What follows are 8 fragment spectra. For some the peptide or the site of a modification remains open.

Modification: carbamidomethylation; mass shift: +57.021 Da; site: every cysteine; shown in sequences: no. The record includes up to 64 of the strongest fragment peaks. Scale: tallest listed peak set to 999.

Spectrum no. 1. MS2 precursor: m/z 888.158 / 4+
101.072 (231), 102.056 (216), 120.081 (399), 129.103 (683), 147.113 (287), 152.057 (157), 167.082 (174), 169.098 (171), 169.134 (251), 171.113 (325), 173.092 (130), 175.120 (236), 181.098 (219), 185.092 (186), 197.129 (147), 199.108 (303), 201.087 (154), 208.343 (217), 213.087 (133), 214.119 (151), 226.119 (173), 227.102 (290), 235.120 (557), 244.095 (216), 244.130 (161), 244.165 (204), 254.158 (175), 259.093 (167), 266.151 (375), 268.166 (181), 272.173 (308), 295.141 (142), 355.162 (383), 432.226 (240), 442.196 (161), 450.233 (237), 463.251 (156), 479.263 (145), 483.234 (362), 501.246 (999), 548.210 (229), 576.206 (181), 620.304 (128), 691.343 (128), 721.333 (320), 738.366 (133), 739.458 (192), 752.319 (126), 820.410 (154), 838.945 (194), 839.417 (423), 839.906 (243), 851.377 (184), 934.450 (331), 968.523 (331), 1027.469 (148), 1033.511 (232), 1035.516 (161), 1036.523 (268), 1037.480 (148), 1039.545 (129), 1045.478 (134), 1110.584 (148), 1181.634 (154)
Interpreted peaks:
  101.07 imm. Q
  102.06 imm. E
  129.10 y1-H2O
  147.11 y1
  173.09 a2
  201.09 b2
  463.25 y5
  721.33 y7
  752.32 b13-H2O 2+
  820.41 y8
  851.38 b15-H2O 2+
  934.45 y9
  1027.47 b9-H2O
  1033.51 y10
  1045.48 b9
Proposed peptides:
  AEDDKTEKQPT[Phospho]PTPTPEQPTNEVNVEESASAK with an M+2 precursor (40%)
  AEDDKTEKQPTPT[Phospho]PTPEQPTNEVNVEESASAK with an M+2 precursor (30%)
  AEDDKTEKQPTPTPT[Phospho]PEQPTNEVNVEESASAK with an M+2 precursor (15%)
Localization is not certain.

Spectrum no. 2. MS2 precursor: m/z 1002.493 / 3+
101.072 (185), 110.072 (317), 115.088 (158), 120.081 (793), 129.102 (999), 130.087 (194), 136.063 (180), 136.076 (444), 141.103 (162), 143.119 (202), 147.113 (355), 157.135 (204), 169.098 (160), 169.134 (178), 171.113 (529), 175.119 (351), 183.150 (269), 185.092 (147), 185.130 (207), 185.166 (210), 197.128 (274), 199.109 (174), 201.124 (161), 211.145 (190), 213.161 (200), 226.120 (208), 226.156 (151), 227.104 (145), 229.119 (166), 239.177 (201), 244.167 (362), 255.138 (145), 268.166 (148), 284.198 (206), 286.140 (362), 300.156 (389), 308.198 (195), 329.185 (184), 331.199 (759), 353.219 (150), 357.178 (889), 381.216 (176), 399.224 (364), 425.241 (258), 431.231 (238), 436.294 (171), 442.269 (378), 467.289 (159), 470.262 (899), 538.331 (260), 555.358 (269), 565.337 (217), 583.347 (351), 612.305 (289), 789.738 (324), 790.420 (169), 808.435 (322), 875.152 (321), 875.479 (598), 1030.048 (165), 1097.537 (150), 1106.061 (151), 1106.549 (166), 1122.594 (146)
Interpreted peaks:
  101.07 imm. Q
  110.07 imm. H
  129.10 y1-H2O
  130.09 y1-NH3
  143.12 a2
  147.11 y1
  171.11 b2
  226.12 y4-NH3 2+
  226.16 y2-H2O
  244.17 y2
  284.20 b3
  286.14 int. GLD
  300.16 int. LDA
  331.20 y3
  357.18 int. GLDA
  381.22 b4-H2O
  399.22 b4
  442.27 a5
  470.26 b5
  565.34 b6-H2O
  583.35 b6
  612.31 y6
  790.42 y8-H2O
  808.44 y8
Proposed peptides:
  LGLDAILGQSSTAVSNTDGKTS[Phospho]PVGSHSPK with an M+1 precursor (60%)
  LGLDAILGQSSTAVSNTDGKT[Phospho]SPVGSHSPK with an M+1 precursor (15%)
  LGLDAILGQSSTAVS[Phospho]NTDGKTSPVGSHSPK with an M+1 precursor (5%)
  LGLDAILGQSSTAVSNT[Phospho]DGKTSPVGSHSPK with an M+1 precursor (5%)
Localization is not certain.

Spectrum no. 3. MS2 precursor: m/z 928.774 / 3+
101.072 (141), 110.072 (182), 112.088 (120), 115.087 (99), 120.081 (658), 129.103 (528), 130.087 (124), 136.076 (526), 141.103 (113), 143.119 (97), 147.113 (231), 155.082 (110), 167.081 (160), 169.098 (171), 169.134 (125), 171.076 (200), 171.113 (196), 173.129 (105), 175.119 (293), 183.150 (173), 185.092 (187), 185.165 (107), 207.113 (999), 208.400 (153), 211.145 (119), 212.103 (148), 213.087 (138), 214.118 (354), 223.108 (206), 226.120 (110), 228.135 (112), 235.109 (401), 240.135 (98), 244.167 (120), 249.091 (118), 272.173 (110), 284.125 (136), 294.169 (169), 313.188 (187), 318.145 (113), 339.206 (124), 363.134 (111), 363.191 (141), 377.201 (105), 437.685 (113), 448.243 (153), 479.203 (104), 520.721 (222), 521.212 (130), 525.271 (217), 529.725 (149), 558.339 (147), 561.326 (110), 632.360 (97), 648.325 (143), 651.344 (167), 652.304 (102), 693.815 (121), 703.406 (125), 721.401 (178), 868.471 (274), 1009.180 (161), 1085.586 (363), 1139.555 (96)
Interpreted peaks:
  101.07 imm. Q
  110.07 imm. H
  112.09 imm. R-NH3
  120.08 imm. F
  129.10 y1-H2O
  130.09 y1-NH3
  147.11 y1
  284.13 int. PDA
  294.17 b2
  313.19 int. AVAA
  363.13 int. NTM[Oxidation]
  363.19 b3-H3PO4
  377.20 y3
  437.69 b7 2+
  448.24 y4
  479.20 b8-H2O 2+
  525.27 int. PDAVAA
  529.73 b9-H2O 2+
  561.33 y5
  632.36 y6
  648.33 b6-H3PO4
  652.30 b11 2+
  693.82 b12-H2O 2+
  703.41 y7
  1085.59 y11
Proposed peptides:
  RHS[Phospho]GLDQTTINTM[Oxidation]FPDAVAAIATEK with an M+1 precursor (95%)

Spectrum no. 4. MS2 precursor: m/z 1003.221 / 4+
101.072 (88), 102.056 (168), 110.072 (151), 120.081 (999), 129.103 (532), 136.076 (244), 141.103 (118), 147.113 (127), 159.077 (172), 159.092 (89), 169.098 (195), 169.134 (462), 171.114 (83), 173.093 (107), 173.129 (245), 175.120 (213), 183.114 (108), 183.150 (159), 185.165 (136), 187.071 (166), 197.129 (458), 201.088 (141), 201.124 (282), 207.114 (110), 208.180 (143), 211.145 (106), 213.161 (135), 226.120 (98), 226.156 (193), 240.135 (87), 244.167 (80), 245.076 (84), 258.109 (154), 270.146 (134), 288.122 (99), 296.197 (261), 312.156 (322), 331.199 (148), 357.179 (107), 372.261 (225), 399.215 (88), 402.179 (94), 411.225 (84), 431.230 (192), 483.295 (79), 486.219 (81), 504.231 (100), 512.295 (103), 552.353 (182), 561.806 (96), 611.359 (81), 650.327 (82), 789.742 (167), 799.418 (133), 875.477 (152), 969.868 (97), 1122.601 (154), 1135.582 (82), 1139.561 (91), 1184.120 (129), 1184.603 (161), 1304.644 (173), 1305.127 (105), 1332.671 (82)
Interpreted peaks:
  101.07 imm. Q
  102.06 imm. E
  120.08 imm. F
  129.10 y1-H2O
  147.11 y1
  173.13 a2
  183.11 b2-H2O
  201.12 b2
  258.11 int. GEA
  270.15 b3-H2O
  288.12 int. TGE
  296.20 int. PVV
  312.16 int. PVD
  357.18 b4-H2O
  372.26 y3
  411.23 int. PVDV
  486.22 b5-H2O
  504.23 b5
  552.35 y5-H3PO4
  650.33 y5
  799.42 b8
  1304.64 b13
Proposed peptides:
  VTSSEPVVFTGEAPVDVDATSFFFKDEEEAQPT[Phospho]PKK with an M+1 precursor (40%)
  VTSSEPVVFTGEAPVDVDATSFFFKDEEEAQ[Deamidated]PT[Phospho]PKK (20%)
Either deamidation, or the instrument picked a heavier isotope.

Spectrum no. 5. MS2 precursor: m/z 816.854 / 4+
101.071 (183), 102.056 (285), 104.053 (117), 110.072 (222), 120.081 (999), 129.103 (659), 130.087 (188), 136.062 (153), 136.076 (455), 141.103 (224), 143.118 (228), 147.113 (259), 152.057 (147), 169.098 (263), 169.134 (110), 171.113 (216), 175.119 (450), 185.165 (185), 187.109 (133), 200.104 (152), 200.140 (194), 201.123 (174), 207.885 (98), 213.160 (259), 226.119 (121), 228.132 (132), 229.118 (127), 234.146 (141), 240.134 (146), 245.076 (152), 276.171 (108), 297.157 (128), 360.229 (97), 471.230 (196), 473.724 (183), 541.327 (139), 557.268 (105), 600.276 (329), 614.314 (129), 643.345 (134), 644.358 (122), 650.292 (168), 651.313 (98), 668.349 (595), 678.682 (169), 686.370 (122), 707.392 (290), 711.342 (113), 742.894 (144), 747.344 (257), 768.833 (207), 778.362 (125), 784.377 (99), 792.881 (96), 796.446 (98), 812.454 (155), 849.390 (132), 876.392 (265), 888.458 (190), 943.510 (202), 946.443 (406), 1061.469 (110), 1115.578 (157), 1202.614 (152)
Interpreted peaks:
  101.07 imm. Q
  102.06 imm. E
  104.05 imm. M
  136.08 imm. Y
  175.12 y1
  297.16 int. PAQ
  473.72 y8 2+
  541.33 b4
  557.27 b9 2+
  614.31 b11-H3PO4 2+
  650.29 y5
  707.39 b6-H3PO4
  778.36 y6
  792.88 b15-H3PO4 2+
  849.39 y7
  946.44 y8
  1061.47 y9
Proposed peptides:
  RIRDPS[Phospho]PPNPDANGDLDEYDPAQSMQER with an M+1 precursor (65%)
  RIRDPS[Phospho]PPNPDAN[Deamidated]GDLDEYDPAQSMQER (25%)
Either deamidation, or the instrument picked a heavier isotope.

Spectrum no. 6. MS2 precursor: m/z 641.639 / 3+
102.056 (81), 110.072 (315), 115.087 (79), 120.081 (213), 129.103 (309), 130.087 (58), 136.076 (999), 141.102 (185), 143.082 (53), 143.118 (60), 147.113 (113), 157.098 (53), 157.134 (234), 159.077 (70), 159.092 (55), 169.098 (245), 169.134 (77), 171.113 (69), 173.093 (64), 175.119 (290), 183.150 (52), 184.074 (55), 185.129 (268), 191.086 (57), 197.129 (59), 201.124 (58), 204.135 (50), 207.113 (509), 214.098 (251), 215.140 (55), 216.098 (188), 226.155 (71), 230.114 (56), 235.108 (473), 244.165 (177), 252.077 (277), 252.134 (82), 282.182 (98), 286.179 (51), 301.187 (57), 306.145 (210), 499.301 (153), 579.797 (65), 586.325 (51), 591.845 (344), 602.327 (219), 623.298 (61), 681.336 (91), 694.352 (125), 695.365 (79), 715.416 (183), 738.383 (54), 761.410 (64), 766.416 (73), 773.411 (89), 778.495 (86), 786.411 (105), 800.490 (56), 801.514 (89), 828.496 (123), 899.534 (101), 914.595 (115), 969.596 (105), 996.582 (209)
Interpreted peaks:
  110.07 imm. H
  129.10 y1-H2O
  130.09 y1-NH3
  136.08 imm. Y
  147.11 y1
  157.10 y3-H3PO4 2+
  207.11 a2
  226.16 y2-H2O
  235.11 b2
  244.17 y2
  306.15 b3
Proposed peptides:
  YAAITQPRPHSGMTS[Phospho]PK with an M+1 precursor (30%)
  YAAITQPRPHS[Phospho]GMTSPK with an M+1 precursor (15%)
Localization is not certain.

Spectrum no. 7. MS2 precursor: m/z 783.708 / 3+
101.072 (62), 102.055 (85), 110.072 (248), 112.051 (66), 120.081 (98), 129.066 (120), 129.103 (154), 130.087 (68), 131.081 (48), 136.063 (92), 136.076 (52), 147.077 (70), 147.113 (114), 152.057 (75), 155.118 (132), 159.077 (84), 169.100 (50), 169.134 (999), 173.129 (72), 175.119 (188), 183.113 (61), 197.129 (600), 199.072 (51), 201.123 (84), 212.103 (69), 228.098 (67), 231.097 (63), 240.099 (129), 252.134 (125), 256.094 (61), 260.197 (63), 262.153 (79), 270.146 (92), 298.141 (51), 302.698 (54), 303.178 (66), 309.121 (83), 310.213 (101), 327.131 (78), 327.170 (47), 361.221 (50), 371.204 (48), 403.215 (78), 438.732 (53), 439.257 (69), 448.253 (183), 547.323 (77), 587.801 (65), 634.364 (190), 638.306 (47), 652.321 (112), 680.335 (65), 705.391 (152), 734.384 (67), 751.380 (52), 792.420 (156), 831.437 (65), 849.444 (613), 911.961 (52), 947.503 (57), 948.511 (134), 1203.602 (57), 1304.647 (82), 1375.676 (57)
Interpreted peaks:
  101.07 imm. Q
  102.06 imm. E
  110.07 imm. H
  131.08 int. TG-CO
  159.08 int. TG
  169.13 a2
  175.12 y1
  197.13 b2
  231.10 int. ET
  262.15 y2
  310.21 b3
  361.22 y3
  403.22 b7 2+
  438.73 b8 2+
  439.26 b4
  448.25 y4
  547.32 y5
  587.80 b12-H3PO4 2+
  652.32 b13-H3PO4 2+
  705.39 y7
  792.42 y8
  831.44 y9-H2O
  849.44 y9
  947.50 b9
  948.51 y10
  1203.60 y13-H3PO4
  1304.65 y14-H3PO4
  1375.68 y15-H3PO4
Proposed peptides:
  PVLETQHAATGS[Phospho]EVGSASVSVSR (75%)
  PVLETQHAAT[Phospho]GSEVGSASVSVSR (20%)
Localization is not certain.

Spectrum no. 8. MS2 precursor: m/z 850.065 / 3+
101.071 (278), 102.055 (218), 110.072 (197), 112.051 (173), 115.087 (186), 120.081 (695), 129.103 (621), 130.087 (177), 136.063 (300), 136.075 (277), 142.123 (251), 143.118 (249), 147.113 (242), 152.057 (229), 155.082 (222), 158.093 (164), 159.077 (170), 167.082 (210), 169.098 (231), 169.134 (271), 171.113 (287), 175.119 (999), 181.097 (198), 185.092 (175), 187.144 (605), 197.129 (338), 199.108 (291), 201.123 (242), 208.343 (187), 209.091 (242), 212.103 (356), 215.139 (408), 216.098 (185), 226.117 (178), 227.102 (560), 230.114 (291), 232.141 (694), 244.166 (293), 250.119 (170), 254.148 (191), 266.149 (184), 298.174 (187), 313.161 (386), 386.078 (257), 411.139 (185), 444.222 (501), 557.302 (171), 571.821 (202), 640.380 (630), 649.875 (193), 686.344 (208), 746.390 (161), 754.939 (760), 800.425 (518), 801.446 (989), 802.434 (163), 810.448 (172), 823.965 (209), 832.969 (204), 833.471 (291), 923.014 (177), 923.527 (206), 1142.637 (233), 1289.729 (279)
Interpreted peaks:
  136.08 imm. Y
  158.09 y1-NH3
  175.12 y1
  187.14 a2
  197.13 b2-H2O
  215.14 b2
  244.17 a3
  254.15 b3-H2O
  571.82 y11 2+
  640.38 y6
  649.88 y12 2+
  754.94 y14 2+
  832.97 y16-H3PO4 2+
  833.47 y16-H3PO4 2+ iso1
  1142.64 y11
Proposed peptides:
  LTGTS[Phospho]PM[Oxidation]SS[Phospho]PIRPGYGKPSPLAR with an M+2 precursor (55%)
  LTGTS[Phospho]PM[Oxidation]S[Phospho]SPIRPGYGKPSPLAR with an M+2 precursor (15%)
  LTGT[Phospho]SPM[Oxidation]SS[Phospho]PIRPGYGKPSPLAR with an M+2 precursor (10%)
Localization is not certain.

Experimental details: This sample is of Neurospora crassa origin. The study asks how Neurospora crassa changes protein phosphorylation in the first minutes after sensing plant cell wall-related sugars. Sucrose-grown wild-type mycelium was starved briefly, then shifted for 2 min to D-galacturonic acid plus L-rhamnose, D-glucose, D-xylose, cellobiose or glucomannodextrins, or kept for 1 h without carbon, with 4 biological replicates. Global proteome and IMAC-enriched phosphoproteome were measured label-free. The enzyme used for digestion was trypsin. Acquisition instrument: Q Exactive.